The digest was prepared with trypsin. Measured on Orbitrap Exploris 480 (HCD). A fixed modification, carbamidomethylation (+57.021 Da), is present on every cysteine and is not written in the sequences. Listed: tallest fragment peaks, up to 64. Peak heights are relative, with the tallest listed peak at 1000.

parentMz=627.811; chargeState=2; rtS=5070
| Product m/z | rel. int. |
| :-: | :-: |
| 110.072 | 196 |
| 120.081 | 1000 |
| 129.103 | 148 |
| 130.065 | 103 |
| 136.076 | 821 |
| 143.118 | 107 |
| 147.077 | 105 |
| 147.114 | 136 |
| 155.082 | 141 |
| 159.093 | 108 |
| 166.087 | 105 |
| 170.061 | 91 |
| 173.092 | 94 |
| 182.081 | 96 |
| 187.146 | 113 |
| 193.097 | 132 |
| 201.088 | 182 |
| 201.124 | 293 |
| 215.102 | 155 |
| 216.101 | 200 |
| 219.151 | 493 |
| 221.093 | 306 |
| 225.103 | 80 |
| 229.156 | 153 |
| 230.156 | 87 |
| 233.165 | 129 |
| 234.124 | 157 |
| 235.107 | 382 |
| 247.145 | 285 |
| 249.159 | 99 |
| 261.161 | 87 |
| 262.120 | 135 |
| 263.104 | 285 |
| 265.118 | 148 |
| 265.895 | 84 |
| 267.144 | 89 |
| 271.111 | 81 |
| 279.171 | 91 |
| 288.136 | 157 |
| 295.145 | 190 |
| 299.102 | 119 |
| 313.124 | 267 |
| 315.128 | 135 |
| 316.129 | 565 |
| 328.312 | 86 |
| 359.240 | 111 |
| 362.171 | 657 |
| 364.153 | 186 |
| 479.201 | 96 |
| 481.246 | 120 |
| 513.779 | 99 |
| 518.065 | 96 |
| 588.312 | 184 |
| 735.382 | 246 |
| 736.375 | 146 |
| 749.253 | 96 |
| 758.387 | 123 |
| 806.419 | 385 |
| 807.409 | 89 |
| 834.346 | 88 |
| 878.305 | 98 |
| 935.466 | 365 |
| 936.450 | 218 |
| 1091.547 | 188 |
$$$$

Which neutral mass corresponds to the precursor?
1253.607 Da, which is the difference m/z − 1.00728 multiplied by 2.

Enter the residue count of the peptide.
11 amino acid residues.

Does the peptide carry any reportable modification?
No, there is none to report.

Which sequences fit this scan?
YGVEAFNDALR
Estimated probability: 99%
Competing matches: -

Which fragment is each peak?
359.240 (y3), 588.312 (y5), 735.382 (y6), 806.419 (y7), 935.466 (y8), 1091.547 (y10), 221.093 (b2), 193.097 (a2), 120.081 (imm F), 136.076 (imm Y)

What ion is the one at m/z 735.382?
The ion at m/z 735.382 is y6, corresponding to the last 6 residues (FNDALR), charge 1+.

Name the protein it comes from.
Dehydrogenase/reductase SDR family member 9 (dhrs9, Q6PBR3), residues 181 to 191.